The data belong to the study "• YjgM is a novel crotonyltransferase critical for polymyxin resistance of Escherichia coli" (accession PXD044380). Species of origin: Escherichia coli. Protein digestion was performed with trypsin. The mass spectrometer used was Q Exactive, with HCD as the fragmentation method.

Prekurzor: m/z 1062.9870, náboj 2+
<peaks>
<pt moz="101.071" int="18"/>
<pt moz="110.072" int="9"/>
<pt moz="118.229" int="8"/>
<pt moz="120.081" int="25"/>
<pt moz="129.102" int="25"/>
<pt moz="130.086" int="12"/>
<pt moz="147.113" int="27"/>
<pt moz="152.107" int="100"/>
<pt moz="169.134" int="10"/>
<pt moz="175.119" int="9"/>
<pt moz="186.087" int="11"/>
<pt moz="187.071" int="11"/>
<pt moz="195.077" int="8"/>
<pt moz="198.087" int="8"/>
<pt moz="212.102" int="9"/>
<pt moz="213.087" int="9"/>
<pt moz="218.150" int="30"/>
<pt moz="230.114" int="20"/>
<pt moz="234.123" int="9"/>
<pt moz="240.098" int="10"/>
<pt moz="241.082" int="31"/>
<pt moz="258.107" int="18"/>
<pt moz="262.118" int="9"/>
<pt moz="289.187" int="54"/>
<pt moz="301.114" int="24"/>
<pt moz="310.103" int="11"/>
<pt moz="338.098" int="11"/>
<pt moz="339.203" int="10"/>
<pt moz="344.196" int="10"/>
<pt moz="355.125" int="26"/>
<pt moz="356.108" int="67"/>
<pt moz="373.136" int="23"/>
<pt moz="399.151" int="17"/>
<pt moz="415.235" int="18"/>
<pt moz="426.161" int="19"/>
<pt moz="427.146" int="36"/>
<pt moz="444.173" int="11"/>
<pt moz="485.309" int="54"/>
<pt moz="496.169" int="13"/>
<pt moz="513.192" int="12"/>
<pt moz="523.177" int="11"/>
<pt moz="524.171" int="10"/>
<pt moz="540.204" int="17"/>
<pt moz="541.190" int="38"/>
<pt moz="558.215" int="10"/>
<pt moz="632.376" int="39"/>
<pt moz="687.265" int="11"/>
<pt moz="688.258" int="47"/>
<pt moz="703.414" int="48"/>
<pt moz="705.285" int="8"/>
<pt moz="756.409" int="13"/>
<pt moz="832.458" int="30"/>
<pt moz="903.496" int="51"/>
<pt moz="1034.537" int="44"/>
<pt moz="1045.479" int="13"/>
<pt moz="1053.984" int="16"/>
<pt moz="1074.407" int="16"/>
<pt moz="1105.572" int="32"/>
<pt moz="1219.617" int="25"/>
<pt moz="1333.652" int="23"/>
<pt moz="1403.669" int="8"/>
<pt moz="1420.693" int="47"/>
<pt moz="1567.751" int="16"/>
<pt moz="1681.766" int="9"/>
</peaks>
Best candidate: QEDANFSNNAMAEAFK(cr)AAK
Chance of being right: 0.99
Mods: crotonylation on K16; Chemical formula: C91H137N25O32S; Mass error: +0.6 ppm; Bonds covered: 17 of 18; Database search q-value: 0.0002; From protein: Small ribosomal subunit protein bS1 (rpsA, P0AG69); Protein positions: 537-555; Species: Escherichia coli; Precursor neutral mass: 2123.959 Da
Peak labels: b_3-NH3 = 356.108; y_3 = 289.187; y_4 = 485.309; y_8 = 903.496; y_6 = 703.414; y_13 = 1420.693; b_6-NH3 = 688.258; y_9 = 1034.537; y_5 = 632.376; b_5-NH3 = 541.190; b_4-NH3 = 427.146; y_10 = 1105.572; b_2-NH3 = 241.082; y_7 = 832.458; y_2 = 218.150; y_1 = 147.113; b_3-H2O = 355.125; imm(F) = 120.081; y_11 = 1219.617; y_1-H2O = 129.102; internal DAN = 301.114; y_12 = 1333.652; b_3 = 373.136; a_2 = 230.114; b_4-H2O = 426.161; b_2 = 258.107; a_1 = 101.071; internal AFK(cr) = 415.235; b_5-H2O = 540.204; parent-H2O²⁺ = 1053.984; b_10-NH3 = 1074.407; y_14 = 1567.751; y_1-NH3 = 130.086; b_4 = 444.173; internal DA = 187.071; internal AN = 186.087; b_5 = 558.215; b_2-H2O = 240.098; internal K(cr)AA = 339.203; internal FK(cr) = 344.196; internal NF = 262.118; internal NF-CO = 234.123; y_13-NH3 = 1403.669; b_6 = 705.285